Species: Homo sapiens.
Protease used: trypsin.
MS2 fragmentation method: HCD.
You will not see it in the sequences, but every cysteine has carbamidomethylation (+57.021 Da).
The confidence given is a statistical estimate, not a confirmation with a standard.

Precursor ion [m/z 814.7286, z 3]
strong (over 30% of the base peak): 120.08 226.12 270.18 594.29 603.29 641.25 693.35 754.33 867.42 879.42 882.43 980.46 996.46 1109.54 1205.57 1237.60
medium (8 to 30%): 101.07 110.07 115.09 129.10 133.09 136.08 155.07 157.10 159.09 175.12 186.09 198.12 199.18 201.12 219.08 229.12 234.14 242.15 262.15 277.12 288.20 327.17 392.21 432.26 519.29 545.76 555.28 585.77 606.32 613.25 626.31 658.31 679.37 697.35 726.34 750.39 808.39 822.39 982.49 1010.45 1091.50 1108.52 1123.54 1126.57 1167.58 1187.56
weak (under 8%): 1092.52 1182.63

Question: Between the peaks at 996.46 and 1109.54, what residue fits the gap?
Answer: The observed gap, 113.08, agrees with the residue mass of leucine or isoleucine (L/I), 113.08.

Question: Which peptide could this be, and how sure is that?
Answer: DMWAHLLELQPQTGESSSGISR - confident

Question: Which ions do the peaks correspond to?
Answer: 101.07 -> imm. Q | 110.07 -> imm. H | 159.09 -> imm. W | 175.12 -> y1+ | 198.12 -> internal-QP-CO | 201.12 -> internal-IS | 219.08 -> a2+ | 226.12 -> internal-QP | 242.15 -> internal-LQ | 262.15 -> y2+ | 327.17 -> internal-PQT | 432.26 -> y4+ | 519.29 -> y5+ | 545.76 -> y11-H2O++ | 555.28 -> b9++ | 594.29 -> y12-H2O++ | 603.29 -> y12++ | 606.32 -> y6+ | 613.25 -> a5+ | 641.25 -> b5+ | 658.31 -> y13-H2O++ | 693.35 -> y7+ | 726.34 -> a6+ | 754.33 -> b6+ | 822.39 -> y8+ | 867.42 -> b7+ | 879.42 -> y9+ | 980.46 -> y10+ | 996.46 -> b8+ | 1091.50 -> y11-NH3+ | 1108.52 -> y11+ | 1109.54 -> b9+ | 1187.56 -> y12-H2O+ | 1205.57 -> y12+ | 1237.60 -> b10+

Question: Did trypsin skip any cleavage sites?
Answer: Count: 0.

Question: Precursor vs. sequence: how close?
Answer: Computed m/z 814.7288, giving -0.2 ppm error.

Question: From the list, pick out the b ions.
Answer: b5, b6, b7, b8, b9 and b10.